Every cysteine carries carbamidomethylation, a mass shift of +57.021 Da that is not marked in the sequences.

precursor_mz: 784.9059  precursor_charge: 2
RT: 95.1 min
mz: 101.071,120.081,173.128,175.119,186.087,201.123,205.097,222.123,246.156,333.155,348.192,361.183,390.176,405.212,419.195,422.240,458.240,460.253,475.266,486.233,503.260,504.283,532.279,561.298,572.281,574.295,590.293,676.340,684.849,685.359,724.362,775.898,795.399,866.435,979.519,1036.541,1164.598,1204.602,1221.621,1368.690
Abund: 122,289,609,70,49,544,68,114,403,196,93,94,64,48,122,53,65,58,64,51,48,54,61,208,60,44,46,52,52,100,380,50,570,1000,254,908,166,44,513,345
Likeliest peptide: TVFGQGLAAYTVDAR
Certainty: firm, 99%
Molecular formula: C70H109N19O22
Monoisotopic mass: 1567.7995 Da
Share of listed intensity explained: 92%
Backbone bonds with an ion: 13 of 14
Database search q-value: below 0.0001
Observed mass: 1567.797 Da
Stretches of unproven order: T1-V2
Ions assigned: y1 (175.119), y2 (246.156), y3 (361.183), y4 (460.253), y5 (561.298), y6 (724.362), y7 (795.399), y8 (866.435), y9 (979.519), y10 (1036.541), y11 (1164.598), y12 (1221.621), y13 (1368.690), y13++ (684.849), b2 (201.123), b3 (348.192), b4 (405.212), b6 (590.293), y11-NH3++ (574.295), y12-NH3 (1204.602), y13-NH3++ (676.340), b6-H2O (572.281), b7-H2O (685.359), a2 (173.128), prec-H2O++ (775.898), internal GQ (186.087), internal FG (205.097), internal FGQ (333.155), internal FGQG (390.176), imm(Q) (101.071), imm(F) (120.081)

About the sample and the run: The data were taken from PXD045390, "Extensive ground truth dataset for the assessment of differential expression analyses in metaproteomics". Proteins were digested with trypsin. Fragmentation: HCD; instrument: Orbitrap Exploris 480.